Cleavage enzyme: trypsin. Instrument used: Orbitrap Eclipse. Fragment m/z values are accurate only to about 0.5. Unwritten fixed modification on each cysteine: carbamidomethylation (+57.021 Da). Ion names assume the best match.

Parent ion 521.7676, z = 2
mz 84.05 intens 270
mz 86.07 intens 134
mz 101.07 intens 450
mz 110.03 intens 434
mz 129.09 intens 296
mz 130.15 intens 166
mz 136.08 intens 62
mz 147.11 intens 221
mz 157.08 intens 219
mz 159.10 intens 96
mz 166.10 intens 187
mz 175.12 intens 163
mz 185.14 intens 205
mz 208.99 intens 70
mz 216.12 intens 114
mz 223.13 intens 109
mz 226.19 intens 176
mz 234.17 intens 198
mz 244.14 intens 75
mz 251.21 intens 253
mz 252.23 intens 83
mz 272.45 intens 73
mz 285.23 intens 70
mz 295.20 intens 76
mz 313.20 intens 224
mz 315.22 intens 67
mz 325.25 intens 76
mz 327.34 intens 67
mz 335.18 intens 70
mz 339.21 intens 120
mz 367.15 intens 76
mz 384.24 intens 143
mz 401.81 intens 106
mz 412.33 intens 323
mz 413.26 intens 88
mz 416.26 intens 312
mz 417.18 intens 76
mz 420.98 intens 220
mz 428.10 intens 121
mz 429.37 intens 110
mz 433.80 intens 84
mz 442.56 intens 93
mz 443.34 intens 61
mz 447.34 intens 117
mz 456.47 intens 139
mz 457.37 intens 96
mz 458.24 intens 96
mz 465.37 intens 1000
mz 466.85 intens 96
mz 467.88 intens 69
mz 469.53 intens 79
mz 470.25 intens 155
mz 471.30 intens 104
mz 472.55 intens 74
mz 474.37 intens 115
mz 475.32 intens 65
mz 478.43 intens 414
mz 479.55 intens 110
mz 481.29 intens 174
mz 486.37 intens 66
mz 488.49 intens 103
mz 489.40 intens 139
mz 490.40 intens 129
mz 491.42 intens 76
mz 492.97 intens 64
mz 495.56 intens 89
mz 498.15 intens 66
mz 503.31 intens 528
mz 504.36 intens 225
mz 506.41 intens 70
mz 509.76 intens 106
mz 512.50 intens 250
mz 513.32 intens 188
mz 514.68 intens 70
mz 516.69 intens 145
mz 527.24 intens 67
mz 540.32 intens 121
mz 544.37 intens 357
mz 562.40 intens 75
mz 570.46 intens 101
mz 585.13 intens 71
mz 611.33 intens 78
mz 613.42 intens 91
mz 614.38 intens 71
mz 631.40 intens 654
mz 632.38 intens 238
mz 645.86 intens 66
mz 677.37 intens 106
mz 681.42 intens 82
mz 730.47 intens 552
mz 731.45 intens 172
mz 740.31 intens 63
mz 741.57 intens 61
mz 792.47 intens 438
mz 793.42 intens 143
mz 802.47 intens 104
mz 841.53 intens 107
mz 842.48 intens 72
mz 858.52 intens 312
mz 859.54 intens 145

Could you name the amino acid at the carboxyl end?
Arginine, i.e. R.

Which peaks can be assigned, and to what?
175.12 y1
416.26 y4
503.31 y5
631.40 y6
730.47 y7
858.52 y8
478.43 y9(2+)
185.14 b2
313.20 b3
412.33 b4
540.32 b5
244.14 y2-18
486.37 y5-17
295.20 b3-18
285.23 a3
384.24 a4
157.08 a2 or y1-18
413.26 b4 iso1
417.18 y4 iso1
504.36 y5 iso1
632.38 y6 iso1
731.45 y7 iso1
859.54 y8 iso1

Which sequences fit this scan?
{"SPQVQSPGSR": "99%"}